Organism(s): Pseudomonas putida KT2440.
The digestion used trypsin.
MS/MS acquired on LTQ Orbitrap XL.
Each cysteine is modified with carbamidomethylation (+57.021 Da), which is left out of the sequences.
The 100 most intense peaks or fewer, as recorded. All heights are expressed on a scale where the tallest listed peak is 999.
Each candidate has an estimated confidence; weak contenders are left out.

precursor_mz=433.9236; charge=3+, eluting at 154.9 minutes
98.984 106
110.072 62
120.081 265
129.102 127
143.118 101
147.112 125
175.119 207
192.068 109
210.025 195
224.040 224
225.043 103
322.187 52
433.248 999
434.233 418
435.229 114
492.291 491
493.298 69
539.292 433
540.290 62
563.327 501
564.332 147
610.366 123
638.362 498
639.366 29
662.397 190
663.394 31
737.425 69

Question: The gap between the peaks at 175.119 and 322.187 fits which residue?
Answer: A difference of 147.068 is observed; it matches phenylalanine (F), residue mass 147.068.

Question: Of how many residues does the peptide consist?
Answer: Residue count: 12.

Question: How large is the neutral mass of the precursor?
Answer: The value is 1298.749 Da, the product of (m/z − 1.00728) and 3.

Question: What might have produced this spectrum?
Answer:
  DRPGIVVAGIFR | 0.99

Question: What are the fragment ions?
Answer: 175.12 is y1; 322.19 is y2; 492.29 is y4; 563.33 is y5; 662.40 is y6; 539.29 is b5; 638.36 is b6; 737.43 is b7; 610.37 is a6; 120.08 is imm. F; 493.30 is y4 iso1; 564.33 is y5 iso1; 639.37 is b6 iso1; 663.39 is y6 iso1

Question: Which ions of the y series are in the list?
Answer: y1, y2, y4, y5 and y6.

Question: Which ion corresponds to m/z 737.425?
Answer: m/z: 737.425 | Ion: b7 | Description: the first 7 residues (DRPGIVV), charge 1+

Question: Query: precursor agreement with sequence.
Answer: The error is +2.4 ppm, given a calculated m/z of 433.9226.

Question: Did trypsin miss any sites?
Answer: No missed cleavages.